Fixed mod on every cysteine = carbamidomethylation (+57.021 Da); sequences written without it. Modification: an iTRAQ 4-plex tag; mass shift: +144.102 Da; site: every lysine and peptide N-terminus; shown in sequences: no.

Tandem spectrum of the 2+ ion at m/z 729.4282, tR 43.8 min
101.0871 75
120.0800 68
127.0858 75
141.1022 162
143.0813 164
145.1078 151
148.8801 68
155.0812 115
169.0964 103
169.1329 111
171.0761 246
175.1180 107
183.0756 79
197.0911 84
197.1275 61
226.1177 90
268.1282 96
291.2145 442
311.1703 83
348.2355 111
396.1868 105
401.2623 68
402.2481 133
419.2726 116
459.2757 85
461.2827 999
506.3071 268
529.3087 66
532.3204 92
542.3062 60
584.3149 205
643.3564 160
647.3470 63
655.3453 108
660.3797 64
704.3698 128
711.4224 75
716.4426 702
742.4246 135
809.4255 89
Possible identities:
1) STPVNVPISQK (0.99)
Mods: only the fixed ones
Formula: C59[13C]6H112N16[15N]2O19
Calculated mass: 1456.8493 Da
Precursor error: -5.1 ppm
Matched intensity: 37%
Species: Homo sapiens
Measured neutral mass: 1456.842 Da
Residues whose order the peaks leave open: S1-V4, P7-I8
Annotated peaks:
y(5) 716.4426
y(1) 291.2145
y(3) 506.3071
b(5) 643.3564
cleaved tag 145.1078
b(6) 742.4246
a(3) 402.2481
y(2) 419.2726
internal-PVN 311.1703
y(2)-H2O 401.2623
b(4) 529.3087

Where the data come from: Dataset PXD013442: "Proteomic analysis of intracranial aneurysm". Species: Homo sapiens. Sample details: material: brain vessel tissue; groups in itraq mix: control and three intracranial aneurysm subgroups (pooled). The sample was digested using trypsin. The peptide ions were fragmented by HCD; the mass spectrometer was LTQ Orbitrap.